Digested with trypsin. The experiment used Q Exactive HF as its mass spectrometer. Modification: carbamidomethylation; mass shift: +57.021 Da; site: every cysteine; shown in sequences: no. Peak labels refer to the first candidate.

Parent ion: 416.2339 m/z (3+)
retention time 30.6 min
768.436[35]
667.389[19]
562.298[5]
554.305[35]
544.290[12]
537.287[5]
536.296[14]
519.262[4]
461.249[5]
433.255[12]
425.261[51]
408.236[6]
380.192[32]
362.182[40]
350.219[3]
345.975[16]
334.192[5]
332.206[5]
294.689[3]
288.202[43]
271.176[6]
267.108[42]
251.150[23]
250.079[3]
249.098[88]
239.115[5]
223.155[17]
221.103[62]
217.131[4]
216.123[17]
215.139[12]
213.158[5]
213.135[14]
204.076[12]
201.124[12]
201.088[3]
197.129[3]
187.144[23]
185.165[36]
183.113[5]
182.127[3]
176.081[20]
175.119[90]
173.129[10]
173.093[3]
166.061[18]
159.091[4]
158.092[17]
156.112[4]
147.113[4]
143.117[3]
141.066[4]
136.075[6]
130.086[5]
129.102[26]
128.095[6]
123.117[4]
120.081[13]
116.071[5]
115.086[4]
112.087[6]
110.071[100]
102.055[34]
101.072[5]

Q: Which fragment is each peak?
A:
m/z 102.06: a1
m/z 110.07: imm(H)
m/z 112.09: imm(R-NH3)
m/z 158.09: y1-NH3
m/z 173.13: int. VT-CO
m/z 175.12: y1
m/z 183.11: int. VT-H2O
m/z 185.17: int. LV-CO
m/z 187.14: int. TL-CO
m/z 197.13: int. TL-H2O
m/z 201.12: int. VT
m/z 213.14: y3++
m/z 213.16: int. LV
m/z 215.14: int. TL
m/z 223.16: int. HL-CO
m/z 239.12: a2
m/z 249.10: b2-H2O
m/z 251.15: int. HL
m/z 267.11: b2
m/z 271.18: y2-NH3
m/z 288.20: y2
m/z 350.22: int. HLV
m/z 362.18: b3-H2O
m/z 380.19: b3
m/z 408.24: y3-NH3
m/z 425.26: y3
m/z 461.25: b4-H2O
m/z 536.30: y4-H2O
m/z 554.31: y4
m/z 562.30: b5-H2O
m/z 667.39: y5
m/z 768.44: y6

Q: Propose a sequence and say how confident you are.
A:
  EHLVTLEHLR: very high